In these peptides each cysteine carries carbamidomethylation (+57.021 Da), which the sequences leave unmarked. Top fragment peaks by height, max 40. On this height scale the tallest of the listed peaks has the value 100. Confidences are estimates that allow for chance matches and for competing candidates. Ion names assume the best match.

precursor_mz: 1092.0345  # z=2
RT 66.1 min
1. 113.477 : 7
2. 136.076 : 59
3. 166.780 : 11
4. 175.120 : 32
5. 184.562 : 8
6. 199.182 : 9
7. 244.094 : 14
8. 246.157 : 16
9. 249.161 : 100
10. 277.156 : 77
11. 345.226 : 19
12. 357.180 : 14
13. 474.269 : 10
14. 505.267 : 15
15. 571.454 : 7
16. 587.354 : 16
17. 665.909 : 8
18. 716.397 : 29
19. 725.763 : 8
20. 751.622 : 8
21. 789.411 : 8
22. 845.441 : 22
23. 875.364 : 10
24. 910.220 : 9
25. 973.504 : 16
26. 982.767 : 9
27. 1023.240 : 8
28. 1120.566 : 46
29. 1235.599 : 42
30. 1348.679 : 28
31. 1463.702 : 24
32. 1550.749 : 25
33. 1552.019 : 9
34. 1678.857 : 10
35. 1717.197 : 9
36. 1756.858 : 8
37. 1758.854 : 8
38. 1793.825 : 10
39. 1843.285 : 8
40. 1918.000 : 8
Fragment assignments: a2 at 249.161 | b2 at 277.156 | Imm-Y at 136.076 | y9 at 1120.566 | y10 at 1235.599 | y1 at 175.120 | y6 at 716.397 | y11 at 1348.679 | y13 at 1550.749 | y12 at 1463.702 | y7 at 845.441 | y3 at 345.226 | y8 at 973.504 | y2 at 246.157 | y5 at 587.354 | b4 at 505.267 | int LDQ at 357.180 | int DQ at 244.094 | y15 at 1793.825 | y4 at 474.269
Top candidate: YLLDQSDLDFQEELEVAR
ID confidence: 99%
Theoretical neutral mass: 2182.0430 Da
Protein match: Ras GTPase-activating-like protein IQGAP2 (IQGAP2, Q13576)
Position in protein: 789-806
Species: Homo sapiens
Residues whose order the peaks leave open: Y1-L2

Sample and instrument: Taxonomy: Homo sapiens. Recorded for this sample: clinical group: histologically normal; time: adult; material: liver; extract: basic reversed-phase peptide fractionation; method: basic reversed-phase fractionation, LTQ Orbitrap Velos; fraction: 01. Precursors were fragmented using HCD.